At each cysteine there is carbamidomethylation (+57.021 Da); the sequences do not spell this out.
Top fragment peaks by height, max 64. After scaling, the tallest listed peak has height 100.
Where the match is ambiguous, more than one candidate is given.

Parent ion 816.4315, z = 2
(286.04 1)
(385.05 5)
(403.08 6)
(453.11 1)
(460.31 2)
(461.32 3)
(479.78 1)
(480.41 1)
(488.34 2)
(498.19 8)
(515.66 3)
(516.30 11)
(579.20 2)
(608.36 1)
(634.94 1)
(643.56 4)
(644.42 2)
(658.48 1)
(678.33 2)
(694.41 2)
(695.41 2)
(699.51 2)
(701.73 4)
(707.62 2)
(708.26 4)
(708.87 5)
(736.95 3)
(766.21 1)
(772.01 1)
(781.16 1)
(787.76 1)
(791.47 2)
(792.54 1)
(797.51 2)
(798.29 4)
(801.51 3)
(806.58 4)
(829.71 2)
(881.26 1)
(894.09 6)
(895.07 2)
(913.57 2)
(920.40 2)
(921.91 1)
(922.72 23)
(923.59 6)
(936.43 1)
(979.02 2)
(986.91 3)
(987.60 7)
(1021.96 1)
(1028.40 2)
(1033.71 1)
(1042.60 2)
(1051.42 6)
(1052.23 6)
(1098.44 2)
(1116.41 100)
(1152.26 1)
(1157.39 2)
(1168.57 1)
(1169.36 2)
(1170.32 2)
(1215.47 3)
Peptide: IDSTVPVEITMGELK
Confidence: 0.90
Other possibilities: none close
Monoisotopic mass: 1630.8488 Da; Precursor error: -0.2 ppm; Bond coverage: 2 of 14; Protein match: Probable aldo-keto reductase 3 (Os04g0339400, Q7XQ45); Protein positions: 140-154
Labelled peaks:
1116.41	y10
516.30	b5
498.19	b5-18
678.33	y6

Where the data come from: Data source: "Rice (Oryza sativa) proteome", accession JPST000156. Species of origin: Oryza sativa. The sample: material: undifferentiated cultured cells; extract: tryptic digest; fraction: SCX fraction 2. For digestion, trypsin was used. Mass spectrometer: LTQ Orbitrap. Fragment m/z values are accurate only to about 0.5.